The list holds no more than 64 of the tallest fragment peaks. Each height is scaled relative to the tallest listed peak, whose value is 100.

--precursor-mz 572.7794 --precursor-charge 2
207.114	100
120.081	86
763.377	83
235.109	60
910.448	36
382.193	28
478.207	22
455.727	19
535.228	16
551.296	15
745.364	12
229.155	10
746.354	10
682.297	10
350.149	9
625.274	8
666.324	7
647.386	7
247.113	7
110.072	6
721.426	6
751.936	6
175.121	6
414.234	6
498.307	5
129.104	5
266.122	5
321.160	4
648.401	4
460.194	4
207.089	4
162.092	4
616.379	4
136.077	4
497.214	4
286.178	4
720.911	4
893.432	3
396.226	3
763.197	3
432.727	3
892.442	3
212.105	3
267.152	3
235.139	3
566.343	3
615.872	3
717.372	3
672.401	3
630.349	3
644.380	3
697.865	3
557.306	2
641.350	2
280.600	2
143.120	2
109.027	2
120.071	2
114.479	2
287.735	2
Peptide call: SFFPDHQGPL, 0.99
Mods: none; Chemical formula: C54H73N13O15; Calculated mass: 1143.5349 Da; Precursor mass error: +8.2 ppm; Explained intensity: 78%; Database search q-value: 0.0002; Measured neutral mass: 1143.544 Da
Peaks accounted for: [(207.114, "a2"), (120.081, "immonium F"), (763.377, "y7"), (235.109, "b2"), (910.448, "y8"), (382.193, "y7++"), (478.207, "internal PDHQ"), (455.727, "y8++"), (535.228, "internal PDHQG"), (551.296, "y5"), (745.364, "y7-H2O"), (229.155, "y2"), (746.354, "y7-NH3"), (350.149, "internal PDH"), (666.324, "y6"), (110.072, "immonium H"), (414.234, "y4"), (497.214, "internal FPDH"), (286.178, "y3"), (396.226, "y4-H2O"), (892.442, "y8-H2O")]

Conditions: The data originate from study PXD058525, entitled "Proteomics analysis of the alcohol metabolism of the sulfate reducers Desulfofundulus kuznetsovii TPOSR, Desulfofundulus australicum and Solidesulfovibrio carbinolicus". Enzymatic digestion was performed using trypsin. Fragment spectra were generated by HCD and measured on Orbitrap Exploris 480.